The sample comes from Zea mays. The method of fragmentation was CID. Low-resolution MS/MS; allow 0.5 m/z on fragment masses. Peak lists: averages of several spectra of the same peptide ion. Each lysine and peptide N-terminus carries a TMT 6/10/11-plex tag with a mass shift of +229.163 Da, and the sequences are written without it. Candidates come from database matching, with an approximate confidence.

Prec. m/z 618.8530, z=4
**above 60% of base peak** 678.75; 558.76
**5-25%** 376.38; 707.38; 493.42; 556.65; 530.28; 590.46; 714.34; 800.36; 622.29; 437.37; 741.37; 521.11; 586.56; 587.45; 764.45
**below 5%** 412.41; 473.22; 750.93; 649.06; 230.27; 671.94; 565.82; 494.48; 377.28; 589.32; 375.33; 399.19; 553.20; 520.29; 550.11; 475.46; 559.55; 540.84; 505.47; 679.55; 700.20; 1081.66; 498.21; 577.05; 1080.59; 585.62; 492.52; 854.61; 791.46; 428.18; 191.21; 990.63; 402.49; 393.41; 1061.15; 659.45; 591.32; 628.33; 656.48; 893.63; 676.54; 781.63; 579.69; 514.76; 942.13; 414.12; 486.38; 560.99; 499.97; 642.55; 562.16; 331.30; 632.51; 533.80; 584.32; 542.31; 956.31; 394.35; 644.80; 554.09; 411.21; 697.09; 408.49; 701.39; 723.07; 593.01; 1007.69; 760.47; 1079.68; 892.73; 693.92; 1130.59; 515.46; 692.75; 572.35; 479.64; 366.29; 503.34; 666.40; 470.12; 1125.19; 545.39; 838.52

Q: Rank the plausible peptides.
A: GLWQPFTALLGDAPSVDVK
ID confidence: high, 99%

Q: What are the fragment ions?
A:
y(1): 376.38
y(2): 475.46
y(3): 590.46
y(9)^2+: 558.76
y(11)^2+: 671.94
b(3): 586.56
b(4): 714.34
b(10)^2+: 678.75
y(8)^2+ or b(7)^2+: 530.28
y(12)^2+ or b(11)^2+: 707.38
y(1) 13C: 377.28
y(3) 13C: 591.32

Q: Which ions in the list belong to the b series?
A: b3, b4 and b10.